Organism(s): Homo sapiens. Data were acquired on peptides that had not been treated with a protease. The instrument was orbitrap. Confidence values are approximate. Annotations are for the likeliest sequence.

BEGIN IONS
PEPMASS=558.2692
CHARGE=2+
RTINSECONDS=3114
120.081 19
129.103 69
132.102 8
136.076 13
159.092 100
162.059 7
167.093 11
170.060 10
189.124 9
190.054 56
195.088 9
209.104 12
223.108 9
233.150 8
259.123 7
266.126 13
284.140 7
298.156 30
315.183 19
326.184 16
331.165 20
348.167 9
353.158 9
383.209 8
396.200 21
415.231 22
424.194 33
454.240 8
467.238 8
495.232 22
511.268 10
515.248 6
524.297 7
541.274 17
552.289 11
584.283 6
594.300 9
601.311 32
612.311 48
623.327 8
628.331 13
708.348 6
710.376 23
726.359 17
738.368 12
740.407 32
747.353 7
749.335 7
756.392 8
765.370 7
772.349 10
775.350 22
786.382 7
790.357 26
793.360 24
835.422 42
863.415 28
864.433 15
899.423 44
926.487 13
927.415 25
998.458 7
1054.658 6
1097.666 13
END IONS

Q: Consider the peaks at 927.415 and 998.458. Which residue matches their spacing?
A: A residue mass of 71.037, that of alanine (A), matches the observed gap of 71.043.

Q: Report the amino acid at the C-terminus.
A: Valine (V)

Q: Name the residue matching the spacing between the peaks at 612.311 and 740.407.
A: It works out to 128.096, which fits lysine (K) (residue mass 128.095).

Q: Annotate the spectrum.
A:
- y2 +AV, 189.124
- y3 +H, 326.184
- y4 +G, 383.209
- y5 +A, 454.240
- y6 +S, 541.274
- y7 +A, 612.311
- y8 +K, 740.407
- y9 +W, 926.487
- b1 +[Acetyl]-M[Oxidation], 190.054
- b7, 790.357
- b8 +H, 927.415
- b9 +A, 998.458
- y7-H2O, 594.300
- b4-CH4SO, 511.268
- b7-CH4SO, 726.359
- b7-H2O, 772.349
- b8-CH4SO, 863.415
- a1, 162.059
- a8, 899.423
- int AGH, 266.126
- int SAGH, 353.158
- Imm-W, 159.092

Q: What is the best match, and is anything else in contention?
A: [Acetyl]-M[Oxidation]WKASAGHAV (confidence 99%)

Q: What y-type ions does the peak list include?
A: y2, y3, y4, y5, y6, y7, y8 and y9.